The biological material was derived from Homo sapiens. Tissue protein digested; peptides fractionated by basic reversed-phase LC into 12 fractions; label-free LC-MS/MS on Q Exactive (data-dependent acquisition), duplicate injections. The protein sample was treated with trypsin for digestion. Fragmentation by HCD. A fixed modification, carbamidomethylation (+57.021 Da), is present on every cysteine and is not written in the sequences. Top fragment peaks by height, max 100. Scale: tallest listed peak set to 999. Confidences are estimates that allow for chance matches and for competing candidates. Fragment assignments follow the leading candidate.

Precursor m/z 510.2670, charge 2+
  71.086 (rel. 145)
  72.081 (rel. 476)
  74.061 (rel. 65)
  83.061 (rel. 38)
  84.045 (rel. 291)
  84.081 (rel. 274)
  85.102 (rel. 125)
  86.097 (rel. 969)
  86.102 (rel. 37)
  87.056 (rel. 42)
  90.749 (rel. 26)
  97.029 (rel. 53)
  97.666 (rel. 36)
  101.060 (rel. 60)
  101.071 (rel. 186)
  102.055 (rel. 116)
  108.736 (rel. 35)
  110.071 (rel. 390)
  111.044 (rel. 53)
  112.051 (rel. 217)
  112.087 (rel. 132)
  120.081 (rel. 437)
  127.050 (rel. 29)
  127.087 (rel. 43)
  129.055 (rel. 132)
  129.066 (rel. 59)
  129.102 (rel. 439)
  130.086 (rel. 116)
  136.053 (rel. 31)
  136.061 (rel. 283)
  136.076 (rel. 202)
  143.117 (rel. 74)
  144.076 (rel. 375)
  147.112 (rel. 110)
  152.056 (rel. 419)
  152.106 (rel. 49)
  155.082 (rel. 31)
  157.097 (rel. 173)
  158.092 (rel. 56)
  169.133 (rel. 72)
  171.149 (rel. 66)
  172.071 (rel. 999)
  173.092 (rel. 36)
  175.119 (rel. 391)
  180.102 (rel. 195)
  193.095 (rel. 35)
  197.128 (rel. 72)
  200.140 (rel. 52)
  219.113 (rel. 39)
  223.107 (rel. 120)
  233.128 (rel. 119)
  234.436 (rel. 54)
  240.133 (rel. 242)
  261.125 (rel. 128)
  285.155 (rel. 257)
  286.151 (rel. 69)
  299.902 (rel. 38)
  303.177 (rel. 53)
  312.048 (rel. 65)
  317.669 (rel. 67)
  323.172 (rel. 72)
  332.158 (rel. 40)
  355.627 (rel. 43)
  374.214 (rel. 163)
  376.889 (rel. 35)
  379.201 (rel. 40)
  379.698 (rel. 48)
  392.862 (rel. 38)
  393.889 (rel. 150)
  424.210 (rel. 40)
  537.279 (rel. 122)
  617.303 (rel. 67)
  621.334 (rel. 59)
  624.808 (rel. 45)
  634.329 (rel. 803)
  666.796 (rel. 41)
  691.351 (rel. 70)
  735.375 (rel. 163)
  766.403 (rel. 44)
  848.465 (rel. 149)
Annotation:
74.061 → imm T
84.045 → imm Q-NH3
86.097 → imm L/I
101.071 → imm Q
112.087 → imm R-NH3
136.076 → imm Y
144.076 → a1
158.092 → y1-NH3
172.071 → b1
175.119 → y1
233.128 → internal PY-CO
261.125 → internal PY
285.155 → b2
286.151 → y2-NH3
303.177 → y2
317.669 → y5^2+
332.158 → internal PYA
374.214 → y3
537.279 → y4
617.303 → y5-NH3
634.329 → y5
735.375 → y6
848.465 → y7
Peptide call: (carb)-QLTPYAQR, probability 99%
Mods: carbamylation on the N-terminus; Elemental formula: C44H70N14O14; Calculated mass: 1018.5196 Da; Error: -0.1 ppm; Share of listed intensity explained: 48%; Observed mass: 1018.519 Da; Stretches of unproven order: none